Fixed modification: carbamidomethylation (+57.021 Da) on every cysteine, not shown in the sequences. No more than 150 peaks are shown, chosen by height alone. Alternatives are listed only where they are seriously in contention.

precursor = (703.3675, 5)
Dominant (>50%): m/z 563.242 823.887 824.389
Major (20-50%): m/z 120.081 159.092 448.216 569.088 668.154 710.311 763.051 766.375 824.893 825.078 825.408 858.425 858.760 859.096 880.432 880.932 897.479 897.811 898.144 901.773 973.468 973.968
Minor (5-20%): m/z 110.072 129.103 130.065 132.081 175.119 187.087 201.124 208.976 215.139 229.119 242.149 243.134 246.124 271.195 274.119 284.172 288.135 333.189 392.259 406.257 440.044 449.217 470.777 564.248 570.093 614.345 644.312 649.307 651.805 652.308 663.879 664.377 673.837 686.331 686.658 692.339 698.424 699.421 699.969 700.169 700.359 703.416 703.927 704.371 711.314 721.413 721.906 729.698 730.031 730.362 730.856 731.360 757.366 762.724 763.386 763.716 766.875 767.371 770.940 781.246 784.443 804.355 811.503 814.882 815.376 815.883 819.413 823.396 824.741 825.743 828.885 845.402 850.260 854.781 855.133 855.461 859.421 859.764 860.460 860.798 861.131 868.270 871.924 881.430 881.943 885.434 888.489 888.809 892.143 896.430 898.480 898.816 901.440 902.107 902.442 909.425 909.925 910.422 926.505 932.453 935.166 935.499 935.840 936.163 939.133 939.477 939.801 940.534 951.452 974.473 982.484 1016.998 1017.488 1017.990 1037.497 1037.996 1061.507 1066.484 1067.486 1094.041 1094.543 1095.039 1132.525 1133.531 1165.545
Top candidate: KKQLAELETWVIQKESEVAHVDQLFDDASR
Match confidence: 0.99
Modified residues: none
Formula: C155H246N42O51
Calculated mass: 3511.7947 Da
Error: +1.8 ppm
Measured neutral mass: 3511.801 Da
Annotation: 110.072 (Imm-H), 120.081 (Imm-F), 129.103 (b2++), 159.092 (Imm-W), 175.119 (y1), 201.124 (internal EV-CO), 215.139 (internal EL-CO), 229.119 (internal EV), 242.149 (internal QL), 243.134 (internal EL), 288.135 (internal TW), 333.189 (y3), 406.257 (b7++), 448.216 (y4), 449.217 (y4 isotope), 470.777 (b8++), 563.242 (y5), 564.248 (y5 isotope), 614.345 (b10++), 649.307 (y17+++), 651.805 (y11++), 652.308 (y11++ isotope), 663.879 (b11++), 664.377 (b11++ isotope), 698.424 (b6), 699.421 (b6 isotope), 699.969 (prec-NH3^5), 700.169 (prec-NH3^5 isotope), 710.311 (y6), 711.314 (y6 isotope), 729.698 (y19+++), 730.031 (y19+++ isotope), 730.362 (y19+++ 2nd isotope), 762.724 (y20+++), 784.443 (b13++), 811.503 (b7), 823.396 (y7), 824.741 (y21+++), 825.078 (y21+++ isotope), 825.408 (y21+++ 2nd isotope), 825.743 (y21+++ 3rd isotope), 854.781 (b22+++), 858.425 (y22+++), 858.760 (y22+++ isotope), 859.096 (y22+++ 2nd isotope), 897.479 (b23+++), 897.811 (b23+++ isotope), 898.144 (b23+++ 2nd isotope), 898.480 (b23+++ 3rd isotope), 901.440 (y23+++), 901.773 (y23+++ isotope), 902.107 (y23+++ 2nd isotope), 902.442 (y23+++ 3rd isotope), 909.425 (y16++), 909.925 (y16++ isotope), 910.422 (y16++ 2nd isotope), 935.166 (b24+++), 935.499 (b24+++ isotope), 935.840 (b24+++ 2nd isotope), 939.133 (y24+++), 940.534 (b8), 951.452 (y8), 973.468 (y17++), 973.968 (y17++ isotope), 974.473 (y17++ 2nd isotope), 1037.497 (y18++), 1037.996 (y18++ isotope), 1066.484 (y9), 1067.486 (y9 isotope), 1094.041 (y19++), 1094.543 (y19++ isotope), 1095.039 (y19++ 2nd isotope), 1165.545 (y10)

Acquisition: Species: Homo sapiens. enzyme=trypsin. Fragmented using HCD.